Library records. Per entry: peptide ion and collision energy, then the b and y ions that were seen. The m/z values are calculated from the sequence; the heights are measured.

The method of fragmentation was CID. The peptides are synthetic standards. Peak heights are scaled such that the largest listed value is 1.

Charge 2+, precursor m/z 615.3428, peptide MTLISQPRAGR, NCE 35
556.3314 ... 1.00 (y5)
771.4220 ... 0.96 (y7)
499.7762 ... 0.72 (b9²⁺)
442.7567 ... 0.52 (y8²⁺)
1055.5667 ... 0.50 (b10)
549.8226 ... 0.46 (y10²⁺)
346.1795 ... 0.43 (b3)
303.1775 ... 0.28 (y3)
884.5061 ... 0.28 (y8)
927.5081 ... 0.28 (b8)
528.2869 ... 0.24 (b10²⁺)
684.3900 ... 0.22 (y6)
233.0954 ... 0.20 (b2)
459.2786 ... 0.20 (y4)
997.5901 ... 0.15 (y9)
546.2956 ... 0.13 (b5)
674.3542 ... 0.13 (b6)
998.5452 ... 0.13 (b9)
232.1404 ... 0.09 (y2)
175.1190 ... 0.07 (y1)
278.6693 ... 0.07 (y5²⁺)
342.6986 ... 0.07 (y6²⁺)
1098.6378 ... 0.04 (y10)

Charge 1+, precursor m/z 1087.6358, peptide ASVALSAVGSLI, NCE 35
956.5411 ... 1.00 (b11)
699.4036 ... 0.32 (b8)
843.4570 ... 0.30 (b10)
759.4611 ... 0.21 (y8)
830.4982 ... 0.21 (y9)
600.3351 ... 0.12 (b7)
756.4250 ... 0.11 (b9)
646.3770 ... 0.09 (y7)
929.5666 ... 0.07 (y10)
442.2660 ... 0.05 (b5)
559.3450 ... 0.04 (y6)
488.3079 ... 0.02 (y5)

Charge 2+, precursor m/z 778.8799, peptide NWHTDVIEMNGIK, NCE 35
628.8188 ... 1.00 (y11²⁺)
1119.5714 ... 0.48 (y10)
1018.5237 ... 0.26 (y9)
691.3444 ... 0.22 (y6)
1256.6304 ... 0.20 (y11)
804.4284 ... 0.17 (y7)
753.3315 ... 0.15 (b6)
721.8585 ... 0.13 (y12²⁺)
903.4968 ... 0.10 (y8)
438.1884 ... 0.09 (b3)
866.4155 ... 0.09 (b7)
562.3018 ... 0.08 (y5)
654.2631 ... 0.07 (b5)
995.4581 ... 0.07 (b8)
539.2361 ... 0.05 (b4)
620.7744 ... 0.05 (b10²⁺)
649.2852 ... 0.05 (b11²⁺)
1410.6471 ... 0.05 (b12)
431.2613 ... 0.03 (y4)
1126.4987 ... 0.03 (b9)
1240.5415 ... 0.03 (b10)
301.1295 ... 0.02 (b2)
452.2520 ... 0.02 (y8²⁺)
563.7529 ... 0.02 (b9²⁺)
705.8271 ... 0.01 (b12²⁺)
1297.5630 ... 0.01 (b11)

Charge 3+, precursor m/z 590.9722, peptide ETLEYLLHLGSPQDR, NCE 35
649.8462 ... 1.00 (y11²⁺)
568.3146 ... 0.89 (y10²⁺)
455.2305 ... 0.50 (y8²⁺)
511.7725 ... 0.50 (y9²⁺)
714.3675 ... 0.37 (y12²⁺)
770.9095 ... 0.24 (y13²⁺)
515.2573 ... 0.18 (y4)
602.2892 ... 0.08 (y5)
772.3948 ... 0.08 (y7)
258.1323 ... 0.07 (y4²⁺)
659.3107 ... 0.07 (y6)
301.6483 ... 0.04 (y5²⁺)
500.2609 ... 0.03 (b8²⁺)
628.8297 ... 0.03 (b11²⁺)
386.7010 ... 0.01 (y7²⁺)
556.8030 ... 0.01 (b9²⁺)